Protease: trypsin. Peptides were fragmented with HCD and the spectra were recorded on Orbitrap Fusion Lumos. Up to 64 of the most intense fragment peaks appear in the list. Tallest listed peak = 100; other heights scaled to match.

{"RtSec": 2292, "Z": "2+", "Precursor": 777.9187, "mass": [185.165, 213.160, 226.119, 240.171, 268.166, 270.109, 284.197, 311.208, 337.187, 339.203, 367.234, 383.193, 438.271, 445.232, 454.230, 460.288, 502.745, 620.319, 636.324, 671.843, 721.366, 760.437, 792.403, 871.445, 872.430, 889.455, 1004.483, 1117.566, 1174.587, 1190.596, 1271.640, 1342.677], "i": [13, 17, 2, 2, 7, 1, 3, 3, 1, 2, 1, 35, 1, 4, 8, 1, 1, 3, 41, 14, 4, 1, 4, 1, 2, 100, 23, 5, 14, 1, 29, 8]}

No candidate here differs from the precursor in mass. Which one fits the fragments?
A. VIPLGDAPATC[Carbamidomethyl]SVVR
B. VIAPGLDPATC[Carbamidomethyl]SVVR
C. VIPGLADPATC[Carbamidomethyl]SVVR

B fits best. Totals of matched b and y ions: 9 for A, 17 for B and 12 for C.

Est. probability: 99%
Fragment annotation: 460.288 y4 | 620.319 y5 | 721.366 y6 | 792.403 y7 | 889.455 y8 | 445.232 y8²⁺ | 1004.483 y9 | 502.745 y9²⁺ | 1117.566 y10 | 1174.587 y11 | 1271.640 y12 | 636.324 y12²⁺ | 1342.677 y13 | 671.843 y13²⁺ | 213.160 b2 | 284.197 b3 | 438.271 b5 | 871.445 y8-H2O | 872.430 y8-NH3 | 185.165 a2 | 226.119 int APG | 268.166 int PGL | 339.203 int IAPG | 383.193 int PGLD